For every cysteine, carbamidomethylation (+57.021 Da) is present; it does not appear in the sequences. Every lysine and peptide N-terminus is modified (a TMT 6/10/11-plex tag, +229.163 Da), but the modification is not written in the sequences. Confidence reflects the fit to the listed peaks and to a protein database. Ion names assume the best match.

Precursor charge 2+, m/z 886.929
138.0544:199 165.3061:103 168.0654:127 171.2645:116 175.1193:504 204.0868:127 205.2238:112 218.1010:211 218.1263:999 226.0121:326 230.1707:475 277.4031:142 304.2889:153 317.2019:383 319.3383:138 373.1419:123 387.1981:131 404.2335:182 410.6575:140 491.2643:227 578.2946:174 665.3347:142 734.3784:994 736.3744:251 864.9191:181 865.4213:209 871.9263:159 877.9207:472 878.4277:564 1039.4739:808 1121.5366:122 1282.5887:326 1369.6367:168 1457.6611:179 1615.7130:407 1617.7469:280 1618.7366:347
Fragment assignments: y1 +R = 175.1193, y7 = 734.3784, b1 +S = 317.2019, b2 +S = 404.2335, b3 +S = 491.2643, b4 +S = 578.2946, b5 +S = 665.3347, b6 +A = 736.3744, b9 +TSD = 1039.4739, b12 +TAA = 1282.5887, b13 +S = 1369.6367, y3-NH3 = 387.1981, prec-H2O 2+ = 877.9207, prec-NH3 2+ = 878.4277, intact tag = 230.1707
Candidate peptides:
1. SSSSSATSDTAASTQR - 99%
Monoisotopic mass: 1771.8387 Da; Bond coverage: 10 of 15; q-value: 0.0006; Order not fixed by the main ion series: T7-D9, T10-A12, T14-Q15

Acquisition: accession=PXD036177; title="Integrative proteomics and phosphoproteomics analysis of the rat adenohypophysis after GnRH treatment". The sample derives from Rattus norvegicus. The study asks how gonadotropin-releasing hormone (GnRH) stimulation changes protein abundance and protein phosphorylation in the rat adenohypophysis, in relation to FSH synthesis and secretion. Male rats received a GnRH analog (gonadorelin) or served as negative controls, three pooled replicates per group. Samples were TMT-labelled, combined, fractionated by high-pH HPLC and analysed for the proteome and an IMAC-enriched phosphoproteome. Sample conditions: material: adenohypophysis; multiplexed conditions: negative control and GnRH (gonadorelin) treated. Proteolysis was carried out with trypsin. For these measurements the instrument was Q Exactive HF and fragmentation was done by HCD.